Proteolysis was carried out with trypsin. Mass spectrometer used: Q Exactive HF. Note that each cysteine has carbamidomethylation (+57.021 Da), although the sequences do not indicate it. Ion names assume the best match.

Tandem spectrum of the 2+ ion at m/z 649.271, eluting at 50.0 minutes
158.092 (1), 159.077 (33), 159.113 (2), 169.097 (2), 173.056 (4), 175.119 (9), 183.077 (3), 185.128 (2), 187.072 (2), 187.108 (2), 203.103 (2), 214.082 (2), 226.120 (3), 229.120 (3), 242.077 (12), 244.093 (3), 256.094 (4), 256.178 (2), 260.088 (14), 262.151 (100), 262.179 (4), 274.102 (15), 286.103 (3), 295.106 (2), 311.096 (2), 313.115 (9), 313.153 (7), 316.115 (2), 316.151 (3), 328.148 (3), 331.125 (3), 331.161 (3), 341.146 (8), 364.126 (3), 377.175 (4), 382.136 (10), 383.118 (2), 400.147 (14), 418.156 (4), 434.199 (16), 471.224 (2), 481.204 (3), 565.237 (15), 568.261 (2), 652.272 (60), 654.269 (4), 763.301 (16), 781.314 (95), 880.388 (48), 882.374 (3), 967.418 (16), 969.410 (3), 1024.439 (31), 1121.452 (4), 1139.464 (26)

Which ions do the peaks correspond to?
m/z 158.09: y1-NH3
m/z 159.08: b2
m/z 159.11: internal SV-CO
m/z 169.10: internal SV-H2O
m/z 173.06: internal DG
m/z 175.12: y1
m/z 187.07: internal AD
m/z 187.11: internal SV
m/z 229.12: internal VE
m/z 242.08: internal DGS-H2O
m/z 244.09: internal ADG
m/z 256.09: b3-H2O
m/z 260.09: internal DGS
m/z 262.15: y2
m/z 274.10: b3
m/z 313.12: b4-H2O
m/z 316.15: internal SVE
m/z 331.13: b4
m/z 377.18: y3
m/z 400.15: b5-H2O
m/z 418.16: b5
m/z 434.20: y4
m/z 565.24: y5
m/z 652.27: y6
m/z 763.30: y7-H2O
m/z 781.31: y7
m/z 880.39: y8
m/z 967.42: y9
m/z 1024.44: y10
m/z 1121.45: y11-H2O
m/z 1139.46: y11

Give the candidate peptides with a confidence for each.
  SADGSVESMGDSR (almost certain, 99%)

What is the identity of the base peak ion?
m/z 262.151 is due to y2, that is, the last 2 residues (SR), charge 1+.

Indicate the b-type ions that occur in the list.
b2, b3, b4 and b5.